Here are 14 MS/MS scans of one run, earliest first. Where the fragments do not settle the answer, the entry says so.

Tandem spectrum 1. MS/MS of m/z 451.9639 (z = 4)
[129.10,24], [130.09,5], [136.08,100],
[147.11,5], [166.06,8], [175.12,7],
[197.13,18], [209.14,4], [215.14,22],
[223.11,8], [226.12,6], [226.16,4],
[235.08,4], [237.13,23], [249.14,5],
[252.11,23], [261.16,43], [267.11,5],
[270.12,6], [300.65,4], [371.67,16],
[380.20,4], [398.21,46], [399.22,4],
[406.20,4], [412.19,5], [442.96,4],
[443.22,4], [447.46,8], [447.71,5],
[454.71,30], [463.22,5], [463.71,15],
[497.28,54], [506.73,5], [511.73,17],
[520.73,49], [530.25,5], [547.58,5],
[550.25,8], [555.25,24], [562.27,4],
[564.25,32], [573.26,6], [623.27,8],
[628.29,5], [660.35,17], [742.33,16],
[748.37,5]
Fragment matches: 147.11 is y1, 261.16 is y2, 398.21 is y3, 497.28 is y4, 249.14 is y4^2, 660.35 is y5, 573.26 is b11^2, 129.10 is y1-H2O, 130.09 is y1-NH3, 380.20 is y3-H2O, 628.29 is b5-H2O, 742.33 is b7-H2O, 371.67 is b7-H2O^2, 463.71 is b9-H2O^2, 520.73 is b10-H2O^2, 564.25 is b11-H2O^2, 215.14 is a2, 447.46 is prec-H2O^4, 447.71 is prec-NH3^4, 209.14 is int VH-CO, 237.13 is int VH, 252.11 is int HN, 267.11 is int EH, 136.08 is imm Y
Suggested sequence: ELEHHGGPSNSYVHNK (confidence 90%)
Matched intensity: 72%
Bond coverage: 5 of 15

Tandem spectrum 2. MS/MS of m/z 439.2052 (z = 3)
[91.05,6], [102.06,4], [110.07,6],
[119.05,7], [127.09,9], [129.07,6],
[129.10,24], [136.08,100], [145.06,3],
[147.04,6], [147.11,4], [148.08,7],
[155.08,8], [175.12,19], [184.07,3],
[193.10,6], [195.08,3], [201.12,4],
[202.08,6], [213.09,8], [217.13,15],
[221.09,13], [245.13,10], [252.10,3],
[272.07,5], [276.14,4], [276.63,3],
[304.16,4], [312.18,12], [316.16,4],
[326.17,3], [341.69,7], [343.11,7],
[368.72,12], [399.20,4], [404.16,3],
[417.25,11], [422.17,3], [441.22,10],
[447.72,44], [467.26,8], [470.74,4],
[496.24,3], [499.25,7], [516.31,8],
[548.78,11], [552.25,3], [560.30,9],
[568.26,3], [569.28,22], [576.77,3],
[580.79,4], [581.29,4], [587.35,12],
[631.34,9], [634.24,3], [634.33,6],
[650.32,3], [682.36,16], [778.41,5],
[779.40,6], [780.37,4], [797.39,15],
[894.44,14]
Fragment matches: no ion series assigned
Suggested sequence: unidentified

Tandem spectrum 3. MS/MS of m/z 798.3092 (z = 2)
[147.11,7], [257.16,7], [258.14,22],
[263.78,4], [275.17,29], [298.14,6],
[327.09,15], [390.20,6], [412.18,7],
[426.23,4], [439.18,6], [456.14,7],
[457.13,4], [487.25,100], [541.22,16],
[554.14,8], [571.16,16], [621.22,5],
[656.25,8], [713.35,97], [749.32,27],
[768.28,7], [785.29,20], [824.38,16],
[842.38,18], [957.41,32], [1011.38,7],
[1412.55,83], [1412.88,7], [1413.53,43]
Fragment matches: no ion series assigned
Suggested sequence: none found

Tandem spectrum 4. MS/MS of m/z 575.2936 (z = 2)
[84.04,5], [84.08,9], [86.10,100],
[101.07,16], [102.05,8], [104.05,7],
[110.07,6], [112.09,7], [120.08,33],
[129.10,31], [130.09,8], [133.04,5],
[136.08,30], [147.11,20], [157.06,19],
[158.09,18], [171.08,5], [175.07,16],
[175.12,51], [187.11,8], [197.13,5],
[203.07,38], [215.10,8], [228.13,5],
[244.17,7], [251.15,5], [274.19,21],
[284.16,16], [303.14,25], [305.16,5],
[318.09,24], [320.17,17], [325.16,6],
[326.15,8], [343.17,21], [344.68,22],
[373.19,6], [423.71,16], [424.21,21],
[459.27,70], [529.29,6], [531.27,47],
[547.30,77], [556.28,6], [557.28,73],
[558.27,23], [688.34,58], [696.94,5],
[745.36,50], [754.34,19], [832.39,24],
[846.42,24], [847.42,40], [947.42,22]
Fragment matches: no ion series assigned
Suggested sequence: not identified

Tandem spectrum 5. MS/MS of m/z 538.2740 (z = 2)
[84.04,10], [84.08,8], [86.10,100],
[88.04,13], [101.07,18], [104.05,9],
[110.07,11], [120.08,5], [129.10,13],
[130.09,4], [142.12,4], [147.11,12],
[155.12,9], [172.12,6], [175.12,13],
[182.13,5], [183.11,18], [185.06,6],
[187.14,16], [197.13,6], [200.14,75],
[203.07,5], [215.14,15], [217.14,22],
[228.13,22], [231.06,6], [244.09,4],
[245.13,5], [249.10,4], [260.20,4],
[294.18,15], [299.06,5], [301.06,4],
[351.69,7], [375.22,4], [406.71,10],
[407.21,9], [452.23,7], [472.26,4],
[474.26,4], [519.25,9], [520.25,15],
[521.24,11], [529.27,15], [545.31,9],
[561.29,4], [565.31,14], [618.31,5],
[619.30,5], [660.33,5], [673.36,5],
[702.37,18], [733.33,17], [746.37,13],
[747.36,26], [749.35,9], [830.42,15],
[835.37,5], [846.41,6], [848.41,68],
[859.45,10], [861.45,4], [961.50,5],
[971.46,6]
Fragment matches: 175.12 is y1, 545.31 is y4, 660.33 is y5, 747.36 is y6, 848.41 is y7, 961.50 is y8, 228.13 is b2, 200.14 is a2, 529.27 is prec-H2O^2, 185.06 is int SD-H2O, 203.07 is int SD, 84.04 is imm E-H2O, 86.10 is imm L/I, 88.04 is imm D, 101.07 is imm Q
Suggested sequence: NITSDELQR (confidence 90%)
Matched intensity: 48%
Bond coverage: 6 of 8
Probably co-isolated: ITIGQSPTEK [z=2] - 147.11 is y1, 215.14 is b2, 474.26 is y4, 561.29 is y5, 746.37 is y7, 859.45 is y8

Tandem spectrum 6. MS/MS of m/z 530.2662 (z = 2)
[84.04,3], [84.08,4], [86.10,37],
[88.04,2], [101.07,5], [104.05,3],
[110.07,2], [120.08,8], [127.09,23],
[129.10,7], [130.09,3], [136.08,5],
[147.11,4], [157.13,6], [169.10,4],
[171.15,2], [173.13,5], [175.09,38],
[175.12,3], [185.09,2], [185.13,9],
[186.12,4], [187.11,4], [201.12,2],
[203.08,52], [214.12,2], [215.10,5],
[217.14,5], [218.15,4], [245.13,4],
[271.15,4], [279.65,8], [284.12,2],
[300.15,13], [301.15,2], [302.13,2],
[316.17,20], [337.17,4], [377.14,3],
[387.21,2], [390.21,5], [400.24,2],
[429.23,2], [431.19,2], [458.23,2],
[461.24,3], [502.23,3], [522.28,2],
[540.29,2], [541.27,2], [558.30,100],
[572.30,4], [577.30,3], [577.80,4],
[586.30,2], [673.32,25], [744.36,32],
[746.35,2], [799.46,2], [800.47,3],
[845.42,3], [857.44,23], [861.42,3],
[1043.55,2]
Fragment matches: no ion series assigned
Suggested sequence: no confident match

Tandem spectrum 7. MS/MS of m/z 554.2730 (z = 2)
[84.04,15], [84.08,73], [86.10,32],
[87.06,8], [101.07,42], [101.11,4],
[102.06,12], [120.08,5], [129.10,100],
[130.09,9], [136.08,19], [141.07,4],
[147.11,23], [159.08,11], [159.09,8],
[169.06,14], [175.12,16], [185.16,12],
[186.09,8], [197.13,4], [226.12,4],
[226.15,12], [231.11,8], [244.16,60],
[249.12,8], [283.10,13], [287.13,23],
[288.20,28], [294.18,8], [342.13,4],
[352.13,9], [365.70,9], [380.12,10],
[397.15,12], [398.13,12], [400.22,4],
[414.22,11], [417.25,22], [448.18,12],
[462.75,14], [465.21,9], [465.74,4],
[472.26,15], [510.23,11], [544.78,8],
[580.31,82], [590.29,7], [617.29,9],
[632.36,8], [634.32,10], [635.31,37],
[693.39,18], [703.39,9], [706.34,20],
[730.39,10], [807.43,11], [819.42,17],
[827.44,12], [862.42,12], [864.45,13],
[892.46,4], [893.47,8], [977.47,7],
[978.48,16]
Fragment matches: 175.12 is y1, 288.20 is y2, 417.25 is y3, 580.31 is y4, 693.39 is y5, 807.43 is y6, 400.22 is y3-NH3, 169.06 is b2-H2O, 283.10 is b3-H2O, 397.15 is b4-H2O, 398.13 is b4-NH3, 510.23 is b5-H2O, 102.06 is a1, 159.08 is a2, 84.04 is imm E-H2O, 86.10 is imm L/I, 87.06 is imm N, 136.08 is imm Y
Suggested sequence: EGNNIYEIR (confidence 95%)
Matched intensity: 32%
Bond coverage: 6 of 8

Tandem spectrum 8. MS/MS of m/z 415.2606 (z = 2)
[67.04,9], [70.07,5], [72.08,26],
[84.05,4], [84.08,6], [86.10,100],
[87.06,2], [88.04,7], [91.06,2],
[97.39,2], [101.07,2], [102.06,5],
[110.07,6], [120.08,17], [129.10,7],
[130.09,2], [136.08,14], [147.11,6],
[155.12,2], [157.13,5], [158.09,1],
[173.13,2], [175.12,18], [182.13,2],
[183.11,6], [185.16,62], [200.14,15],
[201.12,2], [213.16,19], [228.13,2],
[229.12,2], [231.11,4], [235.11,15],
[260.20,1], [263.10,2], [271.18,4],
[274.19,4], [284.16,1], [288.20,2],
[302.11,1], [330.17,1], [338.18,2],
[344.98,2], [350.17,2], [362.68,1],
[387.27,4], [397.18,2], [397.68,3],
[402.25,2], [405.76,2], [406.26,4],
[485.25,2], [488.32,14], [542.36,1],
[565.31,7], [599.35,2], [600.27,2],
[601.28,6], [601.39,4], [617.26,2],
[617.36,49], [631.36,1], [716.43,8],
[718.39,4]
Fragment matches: 175.12 is y1, 288.20 is y2, 488.32 is y4, 617.36 is y5, 716.43 is y6, 213.16 is b2, 158.09 is y1-NH3, 271.18 is y2-NH3, 599.35 is y5-H2O, 185.16 is a2, 406.26 is prec-H2O^2, 173.13 is int SL-CO, 183.11 is int SL-H2O, 201.12 is int SL, 229.12 is int VE, 330.17 is int ESL, 72.08 is imm V, 84.05 is imm E-H2O, 86.10 is imm L/I, 102.06 is imm E
Suggested sequence: LVESLIR (confidence 80%)

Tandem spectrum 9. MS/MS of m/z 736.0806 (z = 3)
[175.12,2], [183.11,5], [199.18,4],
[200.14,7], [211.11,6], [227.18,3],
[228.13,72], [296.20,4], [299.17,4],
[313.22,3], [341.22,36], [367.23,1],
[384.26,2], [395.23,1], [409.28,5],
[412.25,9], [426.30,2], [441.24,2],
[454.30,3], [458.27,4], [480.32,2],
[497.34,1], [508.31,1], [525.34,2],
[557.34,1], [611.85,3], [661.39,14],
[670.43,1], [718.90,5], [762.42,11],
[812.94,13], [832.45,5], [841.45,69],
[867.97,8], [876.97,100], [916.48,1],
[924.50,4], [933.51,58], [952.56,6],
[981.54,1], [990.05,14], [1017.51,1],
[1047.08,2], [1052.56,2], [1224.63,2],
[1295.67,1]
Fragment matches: no ion series assigned
Suggested sequence: no confident match

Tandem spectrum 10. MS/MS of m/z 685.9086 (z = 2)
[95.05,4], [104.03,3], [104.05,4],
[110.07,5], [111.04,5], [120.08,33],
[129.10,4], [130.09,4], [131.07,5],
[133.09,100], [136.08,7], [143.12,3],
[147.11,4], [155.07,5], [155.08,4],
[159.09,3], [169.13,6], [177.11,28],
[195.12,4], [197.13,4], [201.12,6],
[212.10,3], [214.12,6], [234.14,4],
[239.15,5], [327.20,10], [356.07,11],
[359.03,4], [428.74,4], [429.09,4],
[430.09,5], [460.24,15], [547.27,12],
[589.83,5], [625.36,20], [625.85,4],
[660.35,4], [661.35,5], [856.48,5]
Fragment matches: no ion series assigned
Suggested sequence: not identified

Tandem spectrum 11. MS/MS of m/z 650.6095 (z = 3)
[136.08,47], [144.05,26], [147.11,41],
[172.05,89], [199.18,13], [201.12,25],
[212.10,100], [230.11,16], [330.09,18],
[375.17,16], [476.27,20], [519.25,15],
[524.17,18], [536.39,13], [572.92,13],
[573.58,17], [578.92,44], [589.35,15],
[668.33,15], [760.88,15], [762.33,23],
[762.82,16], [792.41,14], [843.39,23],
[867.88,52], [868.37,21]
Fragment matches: no ion series assigned
Suggested sequence: no peptide assigned

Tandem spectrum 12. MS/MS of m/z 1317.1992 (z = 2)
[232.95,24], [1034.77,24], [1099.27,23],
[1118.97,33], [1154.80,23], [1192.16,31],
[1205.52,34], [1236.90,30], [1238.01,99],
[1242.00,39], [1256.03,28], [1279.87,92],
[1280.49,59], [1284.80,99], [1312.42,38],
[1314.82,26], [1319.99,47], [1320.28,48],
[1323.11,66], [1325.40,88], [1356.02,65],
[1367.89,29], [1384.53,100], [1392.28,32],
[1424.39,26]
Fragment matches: no ion series assigned
Suggested sequence: unknown

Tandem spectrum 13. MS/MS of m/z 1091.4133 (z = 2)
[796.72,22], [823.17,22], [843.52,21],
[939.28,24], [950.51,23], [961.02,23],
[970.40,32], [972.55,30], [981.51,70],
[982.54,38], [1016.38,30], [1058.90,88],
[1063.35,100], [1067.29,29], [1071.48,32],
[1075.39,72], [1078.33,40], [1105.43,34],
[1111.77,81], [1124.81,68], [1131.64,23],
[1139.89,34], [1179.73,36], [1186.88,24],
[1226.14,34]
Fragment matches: no ion series assigned
Suggested sequence: unassigned

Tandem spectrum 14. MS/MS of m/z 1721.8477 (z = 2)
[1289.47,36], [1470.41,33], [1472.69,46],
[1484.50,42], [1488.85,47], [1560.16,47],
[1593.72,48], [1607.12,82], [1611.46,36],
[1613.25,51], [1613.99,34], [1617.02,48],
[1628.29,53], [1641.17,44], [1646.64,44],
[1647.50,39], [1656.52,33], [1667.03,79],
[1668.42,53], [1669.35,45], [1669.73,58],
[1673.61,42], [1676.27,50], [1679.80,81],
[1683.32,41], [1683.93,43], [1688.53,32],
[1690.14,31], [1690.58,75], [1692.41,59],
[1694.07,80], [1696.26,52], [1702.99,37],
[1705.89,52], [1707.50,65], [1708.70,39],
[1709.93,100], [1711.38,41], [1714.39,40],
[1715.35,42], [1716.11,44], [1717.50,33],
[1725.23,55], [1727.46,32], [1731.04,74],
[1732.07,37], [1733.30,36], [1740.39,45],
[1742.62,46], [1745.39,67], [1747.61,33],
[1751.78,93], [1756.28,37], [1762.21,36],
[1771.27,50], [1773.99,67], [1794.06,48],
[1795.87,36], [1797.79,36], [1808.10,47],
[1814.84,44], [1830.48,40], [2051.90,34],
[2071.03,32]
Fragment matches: no ion series assigned
Suggested sequence: no confident match

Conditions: Source species: Nezara viridula. Sample details: material: salivary glands; sex and stage: mature female; extract: soluble protein extract, trypsin digest. Proteolytic enzyme: trypsin. Measured on Q Exactive Plus.